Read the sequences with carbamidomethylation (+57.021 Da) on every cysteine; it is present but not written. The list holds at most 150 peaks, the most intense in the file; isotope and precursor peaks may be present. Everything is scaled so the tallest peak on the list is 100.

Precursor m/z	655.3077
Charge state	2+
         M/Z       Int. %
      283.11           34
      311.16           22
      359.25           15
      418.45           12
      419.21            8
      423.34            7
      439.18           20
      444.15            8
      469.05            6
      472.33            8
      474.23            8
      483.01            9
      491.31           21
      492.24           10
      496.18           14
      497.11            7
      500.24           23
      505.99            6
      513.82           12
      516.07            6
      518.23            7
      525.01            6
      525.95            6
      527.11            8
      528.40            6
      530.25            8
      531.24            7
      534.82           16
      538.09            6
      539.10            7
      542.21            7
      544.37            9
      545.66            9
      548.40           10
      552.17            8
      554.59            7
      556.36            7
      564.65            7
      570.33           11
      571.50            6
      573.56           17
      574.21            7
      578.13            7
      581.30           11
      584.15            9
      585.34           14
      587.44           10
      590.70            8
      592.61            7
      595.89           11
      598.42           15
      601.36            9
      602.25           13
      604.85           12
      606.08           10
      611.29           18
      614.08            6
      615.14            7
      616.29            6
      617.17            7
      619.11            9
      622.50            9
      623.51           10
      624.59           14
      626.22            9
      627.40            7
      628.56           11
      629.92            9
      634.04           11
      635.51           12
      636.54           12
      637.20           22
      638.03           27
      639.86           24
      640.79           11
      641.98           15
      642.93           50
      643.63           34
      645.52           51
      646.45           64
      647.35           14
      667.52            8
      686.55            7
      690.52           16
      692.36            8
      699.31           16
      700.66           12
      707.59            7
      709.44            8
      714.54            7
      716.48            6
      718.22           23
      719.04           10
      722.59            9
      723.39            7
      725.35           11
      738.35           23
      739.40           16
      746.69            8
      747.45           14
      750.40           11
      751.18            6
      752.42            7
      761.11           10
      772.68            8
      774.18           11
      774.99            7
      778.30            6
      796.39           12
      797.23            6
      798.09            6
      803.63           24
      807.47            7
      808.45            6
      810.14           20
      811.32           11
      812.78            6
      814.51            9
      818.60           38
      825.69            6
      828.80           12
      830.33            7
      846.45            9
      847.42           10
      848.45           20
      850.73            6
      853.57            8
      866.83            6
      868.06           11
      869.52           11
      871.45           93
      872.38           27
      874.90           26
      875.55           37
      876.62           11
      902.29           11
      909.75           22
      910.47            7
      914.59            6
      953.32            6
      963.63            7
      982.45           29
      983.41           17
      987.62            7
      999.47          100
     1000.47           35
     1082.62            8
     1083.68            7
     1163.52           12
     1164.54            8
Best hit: YFQGDFEYLK
How sure: 99%
Molecular formula: C64H84N12O18
Calculated monoisotopic mass: 1308.6027 Da
Precursor mass error: -1.4 ppm
Bond coverage: 7 of 9
Neutral mass: 1308.601 Da
Stretches of unproven order: Y1-F2, Y8-L9
Matched peaks: y3 at 423.34; y4 at 552.17; y5 at 699.31; y6 at 814.51; y7 at 871.45; y8 at 999.47; b2 at 311.16; b3 at 439.18; b4 at 496.18; b5 at 611.29; b9 at 1163.52; a2 at 283.11; p-H2O^2 at 646.45; y7 13C at 872.38; y8 13C at 1000.47; b9 13C at 1164.54

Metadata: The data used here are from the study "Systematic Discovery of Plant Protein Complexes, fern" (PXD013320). Species of origin: Ceratopteris richardii. The sample: run type: fraction series; material: frond extract; extract: native extract, size exclusion chromatography. enzyme=trypsin. Spectra were acquired on Orbitrap Fusion. Expect fragment mass errors of up to 0.5 m/z.